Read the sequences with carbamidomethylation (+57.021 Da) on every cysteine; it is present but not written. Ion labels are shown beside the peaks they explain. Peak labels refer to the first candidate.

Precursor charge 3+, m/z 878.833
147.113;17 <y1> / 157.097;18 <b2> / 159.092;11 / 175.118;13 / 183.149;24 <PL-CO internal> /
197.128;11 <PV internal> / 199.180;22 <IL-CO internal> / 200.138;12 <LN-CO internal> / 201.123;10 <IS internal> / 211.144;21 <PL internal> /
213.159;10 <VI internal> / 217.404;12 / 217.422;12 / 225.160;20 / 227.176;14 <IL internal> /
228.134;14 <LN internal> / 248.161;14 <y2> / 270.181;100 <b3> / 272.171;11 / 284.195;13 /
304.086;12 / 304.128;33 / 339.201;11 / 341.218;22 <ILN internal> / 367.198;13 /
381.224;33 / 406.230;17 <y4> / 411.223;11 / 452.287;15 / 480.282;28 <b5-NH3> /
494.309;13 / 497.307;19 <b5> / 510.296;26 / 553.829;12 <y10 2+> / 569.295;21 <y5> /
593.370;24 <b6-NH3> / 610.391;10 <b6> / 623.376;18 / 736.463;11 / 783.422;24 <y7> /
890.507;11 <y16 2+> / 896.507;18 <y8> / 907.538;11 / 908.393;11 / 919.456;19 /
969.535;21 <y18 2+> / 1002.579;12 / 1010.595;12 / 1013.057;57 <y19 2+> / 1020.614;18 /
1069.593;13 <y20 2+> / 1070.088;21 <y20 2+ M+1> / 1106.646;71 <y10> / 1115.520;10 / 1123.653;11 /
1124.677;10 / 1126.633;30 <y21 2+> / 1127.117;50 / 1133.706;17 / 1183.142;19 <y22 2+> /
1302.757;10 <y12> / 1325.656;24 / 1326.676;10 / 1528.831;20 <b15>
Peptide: GVILNISSATGRYPVPLLTIYSATK [very strong, 99%]
Mods: none
Formula: C121H200N30O35
Bond coverage: 15 of 24
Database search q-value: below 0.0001
From protein: Very-long-chain 3-oxoacyl-CoA reductase (HSD17B12, F6RBM0)
Protein positions: 240-264
Taxon: Bos taurus
Stretches of unproven order: G1-V2, S8-A9, T10-Y13, P14-V15, P16-L17, T19-I20, S22-A23

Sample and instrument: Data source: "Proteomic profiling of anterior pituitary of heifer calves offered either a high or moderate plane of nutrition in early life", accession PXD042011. organism=Bos taurus. Sample conditions: material: anterior pituitary; time: 21 weeks of age. The peptides come from proteins digested with trypsin. Mass spectrometer Q Exactive HF, fragmentation HCD.